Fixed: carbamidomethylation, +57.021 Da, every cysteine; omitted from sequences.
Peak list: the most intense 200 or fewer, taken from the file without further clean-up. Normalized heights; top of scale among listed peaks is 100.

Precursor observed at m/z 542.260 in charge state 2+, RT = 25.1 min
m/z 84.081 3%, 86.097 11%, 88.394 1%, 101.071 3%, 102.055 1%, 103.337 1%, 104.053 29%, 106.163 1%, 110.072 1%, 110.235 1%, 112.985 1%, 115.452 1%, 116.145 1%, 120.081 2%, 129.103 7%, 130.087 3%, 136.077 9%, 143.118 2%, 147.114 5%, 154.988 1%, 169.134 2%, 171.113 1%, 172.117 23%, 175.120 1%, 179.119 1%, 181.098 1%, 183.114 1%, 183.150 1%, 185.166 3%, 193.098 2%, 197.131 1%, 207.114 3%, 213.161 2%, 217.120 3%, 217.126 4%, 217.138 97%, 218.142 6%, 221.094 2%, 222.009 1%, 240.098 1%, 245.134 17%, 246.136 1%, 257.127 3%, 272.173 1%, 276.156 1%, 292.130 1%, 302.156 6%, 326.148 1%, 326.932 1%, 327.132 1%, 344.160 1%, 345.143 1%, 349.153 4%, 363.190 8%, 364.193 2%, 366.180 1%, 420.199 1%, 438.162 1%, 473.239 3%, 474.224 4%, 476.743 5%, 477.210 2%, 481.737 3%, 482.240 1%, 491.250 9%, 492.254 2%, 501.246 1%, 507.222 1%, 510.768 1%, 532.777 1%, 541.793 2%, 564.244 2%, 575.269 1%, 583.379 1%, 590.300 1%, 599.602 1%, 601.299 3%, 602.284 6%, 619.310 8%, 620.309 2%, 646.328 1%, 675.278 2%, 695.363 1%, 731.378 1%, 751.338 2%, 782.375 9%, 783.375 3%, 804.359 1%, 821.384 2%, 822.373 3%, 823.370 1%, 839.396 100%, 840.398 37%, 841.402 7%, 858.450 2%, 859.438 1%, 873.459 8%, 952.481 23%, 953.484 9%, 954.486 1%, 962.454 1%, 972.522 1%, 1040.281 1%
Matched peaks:
immonium K-NH3: 84.081
immonium L/I: 86.097
immonium Q: 101.071
immonium E: 102.055
immonium M: 104.053
y1-H2O: 129.103
y1-NH3: 130.087
immonium Y: 136.077
internal LG-CO: 143.118
y1: 147.114
internal LG: 171.113
internal GY-CO: 193.098
a2: 217.138
a2 isotope: 218.142
internal GY: 221.094
b2: 245.134
b2 isotope: 246.136
internal QQ: 257.127
y2: 276.156
internal YQ: 292.130
b3: 302.156
internal QQS-H2O: 326.148
internal QSE-H2O: 327.132
internal QQS: 344.160
internal QSE: 345.143
internal GYQ: 349.153
y3: 363.190
y3 isotope: 364.193
y7^2: 420.199
y4-H2O: 473.239
y4-NH3: 474.224
y8^2: 476.743
internal GYQQ: 477.210
y4: 491.250
y4 isotope: 492.254
internal YQQS: 507.222
b5-H2O: 575.269
y5-H2O: 601.299
y5-NH3: 602.284
y5: 619.310
y5 isotope: 620.309
y6: 782.375
y6 isotope: 783.375
y7-H2O: 821.384
y7-NH3: 822.373
y7-NH3 isotope: 823.370
y7: 839.396
y7 isotope: 840.398
y7 2nd isotope: 841.402
y8: 952.481
y8 isotope: 953.484
y8 2nd isotope: 954.486
Proposed peptide: MLGYQQSEK, probability 0.99
Formula: C46H74N12O16S | Theoretical neutral mass: 1082.5066 Da | Matched intensity: 83% | Bond coverage: 8 of 8 | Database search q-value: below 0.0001 | Order not fixed by the main ion series: none

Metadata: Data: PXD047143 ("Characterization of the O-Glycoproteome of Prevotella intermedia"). The biological source of the sample is Prevotella intermedia ATCC 25611 = DSM 20706. Sample details: strain: ATCC 25611. Peptides were produced with trypsin as the protease. What were the spectra measured on? Orbitrap Fusion Lumos.